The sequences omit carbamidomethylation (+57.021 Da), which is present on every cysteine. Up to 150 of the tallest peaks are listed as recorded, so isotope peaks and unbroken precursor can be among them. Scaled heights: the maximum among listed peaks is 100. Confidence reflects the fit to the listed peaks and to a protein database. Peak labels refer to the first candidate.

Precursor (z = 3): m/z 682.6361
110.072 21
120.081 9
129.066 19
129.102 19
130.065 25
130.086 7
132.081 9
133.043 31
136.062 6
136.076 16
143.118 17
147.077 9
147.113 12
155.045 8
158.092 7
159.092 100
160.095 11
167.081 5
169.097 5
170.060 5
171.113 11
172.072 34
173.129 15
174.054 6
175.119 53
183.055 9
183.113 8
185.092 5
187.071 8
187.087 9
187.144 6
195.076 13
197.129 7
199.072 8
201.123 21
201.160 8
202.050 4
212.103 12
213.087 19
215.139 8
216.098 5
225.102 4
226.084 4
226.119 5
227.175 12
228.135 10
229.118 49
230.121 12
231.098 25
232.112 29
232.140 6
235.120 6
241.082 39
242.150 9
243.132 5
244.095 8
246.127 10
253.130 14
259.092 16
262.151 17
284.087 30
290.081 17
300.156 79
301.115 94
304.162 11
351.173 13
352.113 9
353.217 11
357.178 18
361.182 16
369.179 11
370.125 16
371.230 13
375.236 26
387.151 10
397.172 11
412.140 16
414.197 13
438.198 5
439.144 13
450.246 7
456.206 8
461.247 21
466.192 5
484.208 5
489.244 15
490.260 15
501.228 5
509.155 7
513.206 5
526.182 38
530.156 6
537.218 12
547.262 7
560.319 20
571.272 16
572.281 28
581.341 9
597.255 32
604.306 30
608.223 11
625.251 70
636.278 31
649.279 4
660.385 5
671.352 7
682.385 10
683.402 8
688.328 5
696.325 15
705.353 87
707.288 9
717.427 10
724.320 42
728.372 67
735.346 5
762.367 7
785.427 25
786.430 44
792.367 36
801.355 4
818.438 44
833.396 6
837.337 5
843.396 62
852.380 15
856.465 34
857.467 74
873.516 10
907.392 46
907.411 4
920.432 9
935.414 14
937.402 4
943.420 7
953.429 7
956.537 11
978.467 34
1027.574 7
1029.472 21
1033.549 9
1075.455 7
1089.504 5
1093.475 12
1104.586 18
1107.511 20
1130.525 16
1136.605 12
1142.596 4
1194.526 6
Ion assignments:
immonium W 159.09
b5 625.25
y7-CH4SO 728.37
y8-CH4SO 843.40
y1 175.12
y8 907.39
b6 724.32
b4 526.18
y7 792.37
a5 597.26
y5 636.28
immonium C(cam) 133.04
y5-CH4SO 572.28
immonium H 110.07
y9-CH4SO 1029.47
b3 412.14
y10-CH4SO 1130.53
y3 361.18
y4 489.24
b7 852.38
a6 696.33
b8-H2O 935.41
y9 1093.48
b5-NH3 608.22
immonium W isotope 160.10
y2 304.16
b6-NH3 707.29
y1-NH3 158.09
internal HNVV 450.25
b8 953.43
y9-H2O 1075.46
b4-NH3 509.16
y6-CH4SO 671.35
y10 1194.53
y6 735.35
Putative IDs:
  NCHNVVQTWDGVM[+15.9949]QGER 99%
Mods: oxidation on M13; Theoretical neutral mass: 2044.8843 Da; Explained intensity: 34%; Bond coverage: 14 of 16; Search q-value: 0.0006; Measured neutral mass: 2044.886 Da; Residues whose order the peaks leave open: N1-H3

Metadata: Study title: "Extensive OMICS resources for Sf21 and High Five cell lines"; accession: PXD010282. Species in the dataset: Spodoptera frugiperda and Trichoplusia ni. Recorded for this sample: strain: Sf21; material: cells; extract: tryptic peptides, high pH reversed-phase prefractionated; method: MaxQuant Andromeda peak list, HCD FTMS. Protease: trypsin. Fragments with a clear isotope pattern were recalculated as singly charged ions.